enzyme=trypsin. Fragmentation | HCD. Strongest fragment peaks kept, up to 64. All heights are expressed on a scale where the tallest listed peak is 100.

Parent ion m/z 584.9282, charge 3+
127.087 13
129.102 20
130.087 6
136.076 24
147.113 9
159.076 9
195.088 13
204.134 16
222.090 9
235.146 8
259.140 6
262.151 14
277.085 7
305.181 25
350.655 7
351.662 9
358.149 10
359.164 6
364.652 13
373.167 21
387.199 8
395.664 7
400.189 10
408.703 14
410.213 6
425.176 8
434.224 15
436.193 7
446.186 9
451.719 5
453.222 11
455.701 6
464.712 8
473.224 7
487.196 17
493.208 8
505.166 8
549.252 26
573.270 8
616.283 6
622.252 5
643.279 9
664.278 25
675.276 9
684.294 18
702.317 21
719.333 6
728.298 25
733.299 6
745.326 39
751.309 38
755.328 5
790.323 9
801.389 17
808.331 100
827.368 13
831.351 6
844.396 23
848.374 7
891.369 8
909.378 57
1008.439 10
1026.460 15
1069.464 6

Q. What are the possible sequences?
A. [Carbamyl]-SKGHYEVTGSDDETGK
Estimated confidence: confident, 98%

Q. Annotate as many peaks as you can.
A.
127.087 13 unknown
129.102 20 y1-18
130.087 6 y1-17
136.076 24 imm Y
147.113 9 y1
159.076 9 internal-TG
195.088 13 internal-GH
204.134 16 y2
222.090 9 unknown
235.146 8 unknown
259.140 6 b2
262.151 14 unknown
277.085 7 unknown
305.181 25 y3
350.655 7 unknown
351.662 9 unknown
358.149 10 internal-GHY
359.164 6 unknown
364.652 13 b6-17^2+
373.167 21 b6^2+
387.199 8 unknown
395.664 7 y8-18^2+
400.189 10 unknown
408.703 14 unknown
410.213 6 unknown
425.176 8 unknown
434.224 15 y4
436.193 7 b4-17
446.186 9 y9-18^2+
451.719 5 unknown
453.222 11 b4
455.701 6 unknown
464.712 8 b8-17^2+
473.224 7 b8^2+
487.196 17 internal-GHYE
493.208 8 unknown
505.166 8 unknown
549.252 26 y5
573.270 8 unknown
616.283 6 b5
622.252 5 unknown
643.279 9 unknown
664.278 25 y6
675.276 9 unknown
684.294 18 unknown
702.317 21 unknown
719.333 6 unknown
728.298 25 b6-17
733.299 6 y7-18
745.326 39 b6
751.309 38 y7
755.328 5 unknown
790.323 9 y8-18
801.389 17 unknown
808.331 100 y8
827.368 13 b7-17
831.351 6 unknown
844.396 23 b7
848.374 7 unknown
891.369 8 y9-18
909.378 57 y9
1008.439 10 y10
1026.460 15 unknown
1069.464 6 unknown

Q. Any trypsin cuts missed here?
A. 1, C-terminal to K2.

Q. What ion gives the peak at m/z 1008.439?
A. m/z: 1008.439 | Ion: y10 | Description: the last 10 residues (VTGSDDETGK), charge 1+